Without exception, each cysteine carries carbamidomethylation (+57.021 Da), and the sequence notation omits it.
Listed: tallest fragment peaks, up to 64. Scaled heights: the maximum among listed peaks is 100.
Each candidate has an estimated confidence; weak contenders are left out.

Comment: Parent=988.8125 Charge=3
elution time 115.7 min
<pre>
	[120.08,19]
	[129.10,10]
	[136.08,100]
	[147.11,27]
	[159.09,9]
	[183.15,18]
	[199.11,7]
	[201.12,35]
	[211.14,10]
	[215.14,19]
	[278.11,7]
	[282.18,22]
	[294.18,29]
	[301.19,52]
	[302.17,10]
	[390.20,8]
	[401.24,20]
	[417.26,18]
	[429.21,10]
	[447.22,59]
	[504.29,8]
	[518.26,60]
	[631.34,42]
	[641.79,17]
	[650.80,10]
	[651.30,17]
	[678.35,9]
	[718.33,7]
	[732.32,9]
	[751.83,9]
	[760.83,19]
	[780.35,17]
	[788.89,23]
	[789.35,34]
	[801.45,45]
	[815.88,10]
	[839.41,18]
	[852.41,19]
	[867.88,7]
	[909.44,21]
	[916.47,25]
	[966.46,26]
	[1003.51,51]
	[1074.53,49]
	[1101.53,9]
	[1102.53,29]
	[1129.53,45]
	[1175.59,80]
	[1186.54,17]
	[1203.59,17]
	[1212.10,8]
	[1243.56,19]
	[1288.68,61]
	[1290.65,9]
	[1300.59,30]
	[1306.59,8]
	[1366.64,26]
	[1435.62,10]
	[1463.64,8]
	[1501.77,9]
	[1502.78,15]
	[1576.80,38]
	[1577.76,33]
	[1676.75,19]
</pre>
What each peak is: 120.08 [imm(F)]; 129.10 [y1-H2O]; 136.08 [imm(Y)]; 147.11 [y1]; 215.14 [internal LT]; 278.11 [internal YGG]; 390.20 [y3]; 429.21 [y4-H2O]; 447.22 [y4]; 518.26 [y5]; 631.34 [y6]; 641.79 [b14-H2O++]; 650.80 [b14++]; 732.32 [b15++]; 751.83 [b16-H2O++]; 760.83 [b16++]; 780.35 [b17-H2O++]; 789.35 [b17++]; 801.45 [y8]; 909.44 [y20-H2O++]; 916.47 [y9]; 966.46 [b10]; 1003.51 [y10]; 1074.53 [y11]; 1101.53 [a11]; 1129.53 [b11]; 1175.59 [y12]; 1186.54 [b12]; 1243.56 [b13]; 1288.68 [y13]; 1300.59 [b14]; 1463.64 [b15]; 1501.77 [y16]; 1502.78 [y16 isotope]; 1676.75 [b18]
Leading candidate: RFVSSSSSGAYGGGYGGVLTASDGLLAGNEK
Confidence: 0.99
Alternatives: none
Modifications: none | Chemical formula: C127H198N36O46 | Monoisotopic mass: 2963.4261 Da | Precursor error: -3.5 ppm | Intensity explained: 66% | Source protein: Keratin, type I cytoskeletal 19 (KRT19, P08727) | Location: 51-81 | Protein's organism: Homo sapiens | Order not fixed by the main ion series: R1-A10, G24-L25, N29-E30

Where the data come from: Biological source: Homo sapiens. The sample: material: tumor tissue; clinical group: papillary craniopharyngioma. Protease: trypsin. Instrument used: Q Exactive Plus. Fragmentation used: HCD.